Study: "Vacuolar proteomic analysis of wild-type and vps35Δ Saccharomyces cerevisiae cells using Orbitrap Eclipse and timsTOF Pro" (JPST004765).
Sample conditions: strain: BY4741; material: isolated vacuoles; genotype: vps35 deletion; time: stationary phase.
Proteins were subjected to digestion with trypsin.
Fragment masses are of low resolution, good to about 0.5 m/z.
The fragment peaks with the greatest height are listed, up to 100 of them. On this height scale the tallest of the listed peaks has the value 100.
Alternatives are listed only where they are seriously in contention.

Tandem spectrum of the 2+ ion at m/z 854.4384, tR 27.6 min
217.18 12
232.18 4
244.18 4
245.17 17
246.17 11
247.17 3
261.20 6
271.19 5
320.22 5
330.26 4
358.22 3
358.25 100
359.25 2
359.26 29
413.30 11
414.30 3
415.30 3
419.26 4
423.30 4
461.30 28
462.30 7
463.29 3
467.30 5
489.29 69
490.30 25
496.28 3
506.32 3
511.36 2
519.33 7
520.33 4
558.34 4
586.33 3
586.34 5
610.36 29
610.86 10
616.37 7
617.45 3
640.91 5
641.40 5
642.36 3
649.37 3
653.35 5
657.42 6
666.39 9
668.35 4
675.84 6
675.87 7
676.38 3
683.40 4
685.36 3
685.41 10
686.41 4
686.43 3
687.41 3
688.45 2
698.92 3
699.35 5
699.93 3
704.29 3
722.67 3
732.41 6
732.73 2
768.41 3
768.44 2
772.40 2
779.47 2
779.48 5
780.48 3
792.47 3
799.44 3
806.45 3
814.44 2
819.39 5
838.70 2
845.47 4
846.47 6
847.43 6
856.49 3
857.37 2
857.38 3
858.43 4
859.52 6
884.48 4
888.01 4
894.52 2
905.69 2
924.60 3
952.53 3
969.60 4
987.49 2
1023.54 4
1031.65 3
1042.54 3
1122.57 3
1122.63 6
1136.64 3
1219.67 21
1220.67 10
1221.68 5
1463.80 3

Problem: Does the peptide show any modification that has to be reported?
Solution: No, there is none to report.

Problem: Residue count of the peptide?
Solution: The peptide is 15 residues long.

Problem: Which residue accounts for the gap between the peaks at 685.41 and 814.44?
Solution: Taking the difference yields 129.03, in agreement with glutamate (E), residue mass 129.04.

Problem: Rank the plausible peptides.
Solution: PFLMPVEDIFSISGR
Assignment confidence: almost certain

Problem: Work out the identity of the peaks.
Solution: a2 217.18 | y2 232.18 | b2 245.17 | a3 330.26 | b3 358.25 | b3 isotope 359.25 | y4-NH3 415.30 | a4 461.30 | b4 489.29 | b4 isotope 490.30 | y5 519.33 | a5 558.34 | b5 586.34 | y11^2+ 610.36 | y6-NH3 649.37 | a6 657.42 | y6 666.39 | b6 685.41 | b6 isotope 686.41 | y7 779.48 | b7 814.44 | y8 894.52 | y9 1023.54 | b9 1042.54 | y10 1122.63 | y11 1219.67 | y11 isotope 1220.67 | y13 1463.80

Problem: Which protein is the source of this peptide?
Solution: Elongation factor Tu, mitochondrial (TUF1, P02992), residues 248 to 262.

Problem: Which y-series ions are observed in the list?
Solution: y2, y5, y6, y7, y8, y9, y10, y11 and y13.

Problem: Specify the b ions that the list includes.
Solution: b2, b3, b4, b5, b6, b7 and b9.

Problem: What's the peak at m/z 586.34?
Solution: m/z 586.34 is identified as b5, representing the first 5 residues (PFLMP), charge 1+.